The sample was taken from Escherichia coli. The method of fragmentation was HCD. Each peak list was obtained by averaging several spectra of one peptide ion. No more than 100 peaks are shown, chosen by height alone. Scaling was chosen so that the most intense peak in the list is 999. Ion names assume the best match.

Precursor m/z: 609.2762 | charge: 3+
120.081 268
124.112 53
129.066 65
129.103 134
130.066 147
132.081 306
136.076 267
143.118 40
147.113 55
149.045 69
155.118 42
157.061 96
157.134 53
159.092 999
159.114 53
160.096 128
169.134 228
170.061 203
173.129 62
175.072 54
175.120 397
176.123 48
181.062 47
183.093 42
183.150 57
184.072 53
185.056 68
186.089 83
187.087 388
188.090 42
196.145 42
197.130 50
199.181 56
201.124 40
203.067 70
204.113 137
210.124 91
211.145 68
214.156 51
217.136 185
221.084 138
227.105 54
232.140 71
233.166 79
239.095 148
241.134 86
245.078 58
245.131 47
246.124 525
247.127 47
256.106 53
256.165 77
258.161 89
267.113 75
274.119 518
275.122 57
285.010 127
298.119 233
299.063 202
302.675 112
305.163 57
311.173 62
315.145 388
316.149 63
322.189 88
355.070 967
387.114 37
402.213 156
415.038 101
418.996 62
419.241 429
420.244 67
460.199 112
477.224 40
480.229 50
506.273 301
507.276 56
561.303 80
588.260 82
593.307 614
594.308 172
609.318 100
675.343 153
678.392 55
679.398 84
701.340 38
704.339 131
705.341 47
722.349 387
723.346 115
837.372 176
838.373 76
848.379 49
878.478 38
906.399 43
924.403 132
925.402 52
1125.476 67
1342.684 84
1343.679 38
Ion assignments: 175.120 [y1]; 322.189 [y2]; 419.241 [y3]; 210.124 [y3(2+)]; 506.273 [y4]; 593.307 [y5]; 722.349 [y6]; 837.372 [y7]; 924.403 [y8]; 1125.476 [y10]; 274.119 [b2]; 460.199 [b3]; 588.260 [b4]; 701.340 [b5]; 305.163 [y2-NH3]; 402.213 [y3-NH3]; 704.339 [y6-H2O]; 906.399 [y8-H2O]; 256.106 [b2-H2O]; 246.124 [a2]; 157.061 [internal SS-H2O]; 173.129 [internal LS-CO]; 175.072 [internal SS]; 185.056 [internal SD-H2O]; 201.124 [internal LS]; 203.067 [internal SD]; 217.136 [internal PF-CO]; 245.078 [internal DE]; 245.131 [internal PF]; 315.145 [internal WQ]; 120.081 [immonium F]; 159.092 [immonium W]; 160.096 [immonium W isotope]; 176.123 [y1 isotope]; 247.127 [a2 isotope]; 275.122 [b2 isotope]; 316.149 [internal WQ isotope]; 420.244 [y3 isotope]; 507.276 [y4 isotope]; 594.308 [y5 isotope]; 705.341 [y6-H2O isotope]; 723.346 [y6 isotope]; 838.373 [y7 isotope]; 925.402 [y8 isotope]
Match: SWWQLSNSDESSPFR, probability 99%
Elemental formula: C81H112N22O27
Share of listed intensity explained: 55%
Order not shown by the fragments: S1-W2, S6-N7